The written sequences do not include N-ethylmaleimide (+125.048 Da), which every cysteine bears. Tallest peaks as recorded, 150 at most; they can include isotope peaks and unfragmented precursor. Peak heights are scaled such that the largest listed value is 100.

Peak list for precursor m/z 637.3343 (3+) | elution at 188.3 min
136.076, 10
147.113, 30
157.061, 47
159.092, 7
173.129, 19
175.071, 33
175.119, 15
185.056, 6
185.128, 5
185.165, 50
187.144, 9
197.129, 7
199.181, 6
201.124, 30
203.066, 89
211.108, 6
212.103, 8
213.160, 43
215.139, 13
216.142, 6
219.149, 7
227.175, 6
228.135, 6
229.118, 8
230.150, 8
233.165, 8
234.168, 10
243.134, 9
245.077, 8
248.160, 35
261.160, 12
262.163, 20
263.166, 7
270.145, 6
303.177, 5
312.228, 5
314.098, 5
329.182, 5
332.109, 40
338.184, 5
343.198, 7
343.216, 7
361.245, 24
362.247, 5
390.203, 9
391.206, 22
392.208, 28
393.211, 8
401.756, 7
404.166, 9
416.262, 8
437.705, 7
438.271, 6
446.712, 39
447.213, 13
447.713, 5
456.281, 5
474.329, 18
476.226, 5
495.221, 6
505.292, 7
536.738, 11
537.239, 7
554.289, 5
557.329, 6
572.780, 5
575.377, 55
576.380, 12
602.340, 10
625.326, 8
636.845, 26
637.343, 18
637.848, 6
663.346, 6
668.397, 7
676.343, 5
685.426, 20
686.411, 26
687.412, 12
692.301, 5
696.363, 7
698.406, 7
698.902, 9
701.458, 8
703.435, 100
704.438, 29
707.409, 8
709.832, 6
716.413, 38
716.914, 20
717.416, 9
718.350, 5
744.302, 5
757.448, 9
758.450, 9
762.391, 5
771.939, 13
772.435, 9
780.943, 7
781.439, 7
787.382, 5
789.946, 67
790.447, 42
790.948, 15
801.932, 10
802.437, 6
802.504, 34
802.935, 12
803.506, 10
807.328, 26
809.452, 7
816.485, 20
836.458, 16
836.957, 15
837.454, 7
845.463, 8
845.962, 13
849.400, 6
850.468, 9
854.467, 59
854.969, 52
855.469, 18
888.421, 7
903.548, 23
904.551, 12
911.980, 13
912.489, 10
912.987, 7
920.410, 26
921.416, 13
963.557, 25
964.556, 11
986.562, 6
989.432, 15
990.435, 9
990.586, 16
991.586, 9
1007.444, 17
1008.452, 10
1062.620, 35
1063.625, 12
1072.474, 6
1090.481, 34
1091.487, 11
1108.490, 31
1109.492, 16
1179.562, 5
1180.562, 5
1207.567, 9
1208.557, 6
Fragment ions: y1 = 147.113; internal LS-CO = 173.129; a2 = 175.071; b2-H2O = 185.056; internal TL-CO = 187.144; internal TL-H2O = 197.129; internal LL-CO = 199.181; internal LS = 201.124; b2 = 203.066; internal TL = 215.139; internal LL = 227.175; internal VQ = 228.135; internal DL = 229.118; y2-H2O = 230.150; internal DE = 245.077; y2 = 248.160; b3-H2O = 314.098; internal TVQ = 329.182; b3 = 332.109; internal QTL = 343.198; y6-H2O++ = 343.216; y3 = 361.245; y3 M+1 = 362.247; y7++ = 401.756; b7++ = 404.166; internal QTLL = 456.281; y4 = 474.329; internal FGRD = 476.226; b9-H2O++ = 495.221; y5 = 575.377; y5 M+1 = 576.380; y6-H2O = 685.426; y6-NH3 = 686.411; y6-NH3 M+1 = 687.412; b6 = 692.301; y6 = 703.435; y6 M+1 = 704.438; y13-H2O++ = 707.409; b13-H2O++ = 709.832; y13++ = 716.413; y13++ M+1 = 716.914; y13++ M+2 = 717.416; y14-H2O++ = 780.943; y14-H2O++ M+1 = 781.439; y14++ = 789.946; y14++ M+1 = 790.447; y14++ M+2 = 790.948; y7 = 802.504; y7 M+1 = 803.506; b7 = 807.328; y15-H2O++ = 845.463; y15-NH3++ = 845.962; y15++ = 854.467; y15++ M+1 = 854.969; y15++ M+2 = 855.469; y8 = 903.548; y8 M+1 = 904.551; y16++ = 911.980; y16++ M+1 = 912.489; y16++ M+2 = 912.987; b8 = 920.410; b8 M+1 = 921.416; b9-H2O = 989.432; b9-H2O M+1 = 990.435; y9 = 990.586; y9 M+1 = 991.586; b9 = 1007.444; b9 M+1 = 1008.452; b10-H2O = 1090.481; b10-H2O M+1 = 1091.487; b10 = 1108.490; b10 M+1 = 1109.492; a11 = 1179.562; a11 M+1 = 1180.562; b11 = 1207.567
Match: SDEFGRDLSTVQTLLTK 0.99
Modified residues: none
Chemical formula: C82H136N22O30
Explained intensity: 62%
Cleavages seen: 15 of 16
Species: Drosophila melanogaster
Stretches of unproven order: G5-R6
Likely also present: LVVFDTQLLVK (2+, m/z 637.89): b2 = 213.160; b3 = 312.228; y6 = 701.458; y7 = 816.485; y8 = 963.557; y9 = 1062.620

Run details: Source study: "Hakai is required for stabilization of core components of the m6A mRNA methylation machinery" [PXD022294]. Sample: Drosophila melanogaster. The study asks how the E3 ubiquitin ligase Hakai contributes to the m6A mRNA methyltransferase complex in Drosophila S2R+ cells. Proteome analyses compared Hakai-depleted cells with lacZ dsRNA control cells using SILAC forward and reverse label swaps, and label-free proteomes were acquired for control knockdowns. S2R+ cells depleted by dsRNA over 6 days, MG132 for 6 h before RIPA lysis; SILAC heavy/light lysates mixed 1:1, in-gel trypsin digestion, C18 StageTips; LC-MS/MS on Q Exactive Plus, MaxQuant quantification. The sample: strain: S2R+; material: cells; genotype: control knockdown (lacZ dsRNA). The peptides come from proteins digested with trypsin. The mass spectrometer used was Q Exactive Plus, with HCD as the fragmentation method.